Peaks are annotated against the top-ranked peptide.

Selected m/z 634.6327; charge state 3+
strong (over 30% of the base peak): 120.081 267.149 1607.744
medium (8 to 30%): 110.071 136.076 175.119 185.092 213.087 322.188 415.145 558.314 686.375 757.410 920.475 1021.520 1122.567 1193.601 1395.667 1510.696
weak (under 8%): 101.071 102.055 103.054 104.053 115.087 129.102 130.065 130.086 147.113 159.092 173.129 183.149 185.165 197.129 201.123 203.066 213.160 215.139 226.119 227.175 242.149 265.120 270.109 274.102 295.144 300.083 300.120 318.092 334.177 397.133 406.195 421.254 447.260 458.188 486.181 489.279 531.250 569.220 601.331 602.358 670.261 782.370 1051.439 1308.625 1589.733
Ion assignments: {"Q immonium": 101.071, "H immonium": 110.071, "F immonium": 120.081, "Y immonium": 136.076, "y(1)": 175.119, "int. PD-28": 185.092, "int. DS": 203.066, "int. PD": 213.087, "int. TY": 265.120, "a(2)": 267.149, "int. SDA": 274.102, "b(2)": 295.144, "int. DSD-18": 300.083, "int. PDS": 300.120, "int. DSD": 318.092, "y(2)": 322.188, "int. PDSD": 415.145, "y(3)": 421.254, "int. PDSDA": 486.181, "y(4)": 558.314, "y(5)": 686.375, "y(6)": 757.410, "y(7)": 920.475, "y(8)": 1021.520, "y(9)": 1122.567, "y(10)": 1193.601, "y(11)": 1308.625, "y(12)": 1395.667, "y(13)": 1510.696, "y(14)-18": 1589.733, "y(14)": 1607.744}
Putative peptide: FFPDSDATTYAQHVFR
Chance of being right: 99%
Next best: none
Mods: none | Theoretical neutral mass: 1900.8744 Da | Precursor neutral mass: 1900.876 Da

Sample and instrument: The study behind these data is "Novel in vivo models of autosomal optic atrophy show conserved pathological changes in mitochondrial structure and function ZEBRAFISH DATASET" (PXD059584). Sample organism: Danio rerio. Experimental condition: material: larval heads. Cleaved with trypsin. Instrument = Q Exactive. The peak lists were processed by MaxQuant, which moves fragments of known charge to their 1+ m/z.